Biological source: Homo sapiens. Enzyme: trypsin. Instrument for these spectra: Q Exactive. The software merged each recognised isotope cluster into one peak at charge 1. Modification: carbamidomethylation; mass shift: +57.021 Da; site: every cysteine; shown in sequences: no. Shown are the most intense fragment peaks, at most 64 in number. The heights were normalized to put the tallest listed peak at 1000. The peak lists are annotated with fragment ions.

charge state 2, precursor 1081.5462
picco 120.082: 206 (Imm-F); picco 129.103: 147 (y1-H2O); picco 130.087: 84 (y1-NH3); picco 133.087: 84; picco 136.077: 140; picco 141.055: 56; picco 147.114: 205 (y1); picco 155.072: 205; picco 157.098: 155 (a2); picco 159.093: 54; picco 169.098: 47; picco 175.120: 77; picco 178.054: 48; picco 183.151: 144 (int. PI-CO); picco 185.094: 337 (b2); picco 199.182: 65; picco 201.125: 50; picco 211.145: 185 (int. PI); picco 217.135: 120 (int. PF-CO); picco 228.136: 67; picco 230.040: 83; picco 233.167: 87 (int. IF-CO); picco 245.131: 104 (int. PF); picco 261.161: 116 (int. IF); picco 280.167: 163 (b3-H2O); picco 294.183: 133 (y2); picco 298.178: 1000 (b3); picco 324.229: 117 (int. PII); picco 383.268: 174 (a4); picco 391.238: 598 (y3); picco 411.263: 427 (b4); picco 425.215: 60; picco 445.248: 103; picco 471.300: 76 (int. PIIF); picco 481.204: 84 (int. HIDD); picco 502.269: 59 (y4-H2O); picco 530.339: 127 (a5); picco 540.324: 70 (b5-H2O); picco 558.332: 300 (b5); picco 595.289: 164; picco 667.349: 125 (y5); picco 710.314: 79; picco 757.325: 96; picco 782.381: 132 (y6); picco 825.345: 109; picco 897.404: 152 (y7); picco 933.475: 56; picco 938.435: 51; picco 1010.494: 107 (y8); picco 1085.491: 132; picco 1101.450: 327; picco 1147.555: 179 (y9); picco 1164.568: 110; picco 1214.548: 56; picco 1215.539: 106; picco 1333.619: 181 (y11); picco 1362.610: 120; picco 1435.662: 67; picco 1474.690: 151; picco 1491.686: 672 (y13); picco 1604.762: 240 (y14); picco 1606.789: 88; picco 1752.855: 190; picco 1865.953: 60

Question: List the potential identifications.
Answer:
#1 SPIIFIGTGEHIDDFEPFK | 0.99

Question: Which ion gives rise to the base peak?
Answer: The signal at m/z 298.178 is annotated b3: the first 3 residues (SPI), charge 1+.

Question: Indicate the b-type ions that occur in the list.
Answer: b2, b3, b4 and b5.

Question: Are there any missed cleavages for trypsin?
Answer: No, none.

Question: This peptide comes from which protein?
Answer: Signal recognition particle subunit SRP54 (SRP54, P61011), residues 268 to 286.